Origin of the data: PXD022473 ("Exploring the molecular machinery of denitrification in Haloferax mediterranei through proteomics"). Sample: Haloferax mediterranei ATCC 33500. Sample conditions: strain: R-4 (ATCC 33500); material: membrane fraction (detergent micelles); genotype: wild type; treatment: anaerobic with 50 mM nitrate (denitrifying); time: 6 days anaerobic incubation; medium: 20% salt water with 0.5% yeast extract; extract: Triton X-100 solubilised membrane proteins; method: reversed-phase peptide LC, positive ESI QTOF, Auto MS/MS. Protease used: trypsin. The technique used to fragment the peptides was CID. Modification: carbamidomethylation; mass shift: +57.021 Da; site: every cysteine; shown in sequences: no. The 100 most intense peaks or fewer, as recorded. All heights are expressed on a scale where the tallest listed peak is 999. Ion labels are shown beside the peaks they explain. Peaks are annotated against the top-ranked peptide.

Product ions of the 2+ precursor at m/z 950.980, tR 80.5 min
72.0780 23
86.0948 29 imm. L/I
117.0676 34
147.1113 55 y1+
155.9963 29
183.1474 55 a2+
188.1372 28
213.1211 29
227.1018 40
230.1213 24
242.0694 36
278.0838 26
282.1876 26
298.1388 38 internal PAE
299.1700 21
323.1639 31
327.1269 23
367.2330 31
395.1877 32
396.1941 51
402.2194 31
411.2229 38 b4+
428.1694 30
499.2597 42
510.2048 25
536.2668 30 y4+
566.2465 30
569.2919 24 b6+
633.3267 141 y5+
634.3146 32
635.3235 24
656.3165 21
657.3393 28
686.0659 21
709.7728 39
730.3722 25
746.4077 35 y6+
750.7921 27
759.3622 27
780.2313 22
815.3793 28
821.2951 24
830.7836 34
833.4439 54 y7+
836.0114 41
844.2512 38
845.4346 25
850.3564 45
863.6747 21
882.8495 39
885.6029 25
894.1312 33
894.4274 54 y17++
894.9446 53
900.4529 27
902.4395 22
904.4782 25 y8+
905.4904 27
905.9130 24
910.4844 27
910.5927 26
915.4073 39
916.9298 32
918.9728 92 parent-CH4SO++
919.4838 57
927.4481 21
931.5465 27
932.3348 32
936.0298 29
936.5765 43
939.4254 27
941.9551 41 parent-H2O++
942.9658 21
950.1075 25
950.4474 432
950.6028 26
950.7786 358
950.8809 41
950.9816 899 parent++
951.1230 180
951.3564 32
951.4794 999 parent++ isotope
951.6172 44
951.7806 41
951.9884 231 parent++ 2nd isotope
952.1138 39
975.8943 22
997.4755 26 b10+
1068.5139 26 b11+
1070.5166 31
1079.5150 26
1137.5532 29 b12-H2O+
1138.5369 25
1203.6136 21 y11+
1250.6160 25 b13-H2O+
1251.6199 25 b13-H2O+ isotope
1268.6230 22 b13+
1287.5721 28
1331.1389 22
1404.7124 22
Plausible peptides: {"IPAESAEDLAASLPM(+15.99)EIK": "high, 99%"}
Molecular formula: C82H137N19O30S; Calculated mass: 1899.9499 Da; Protein match: DUF2267 domain-containing protein (HFX_1777, I3R5H2); Measured neutral mass: 1899.945 Da